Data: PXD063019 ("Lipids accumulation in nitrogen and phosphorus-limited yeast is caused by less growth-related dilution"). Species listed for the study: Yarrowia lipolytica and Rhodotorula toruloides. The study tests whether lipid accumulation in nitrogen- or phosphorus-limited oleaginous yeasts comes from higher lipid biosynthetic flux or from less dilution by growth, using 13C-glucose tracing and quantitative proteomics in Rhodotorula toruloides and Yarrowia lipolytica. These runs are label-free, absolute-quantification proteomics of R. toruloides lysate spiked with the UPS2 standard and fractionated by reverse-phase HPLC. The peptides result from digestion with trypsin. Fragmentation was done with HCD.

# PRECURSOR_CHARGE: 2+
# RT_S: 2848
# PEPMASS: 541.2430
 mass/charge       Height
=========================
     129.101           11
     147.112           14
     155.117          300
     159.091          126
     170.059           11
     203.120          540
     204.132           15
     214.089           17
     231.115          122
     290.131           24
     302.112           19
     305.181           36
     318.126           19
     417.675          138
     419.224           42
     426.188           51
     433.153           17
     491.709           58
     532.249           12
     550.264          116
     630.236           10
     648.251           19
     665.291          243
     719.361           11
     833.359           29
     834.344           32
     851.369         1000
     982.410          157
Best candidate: VMWDMNTGK [0.99]
Error: -1.7 ppm
Cleavages seen: 8 of 8
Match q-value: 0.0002
Order not fixed by the main ion series: none
Peak identities: 129.10: y1-18 | 147.11: y1 | 159.09: immonium W | 203.12: a2 | 204.13: y2 | 231.12: b2 | 290.13: MW-28 internal | 302.11: WD internal | 305.18: y3 | 318.13: MW internal | 417.68: y7-17^2 | 419.22: y4 | 426.19: y7^2 | 433.15: MWD internal | 491.71: y8^2 | 550.26: y5 | 665.29: y6 | 833.36: y7-18 | 834.34: y7-17 | 851.37: y7 | 982.41: y8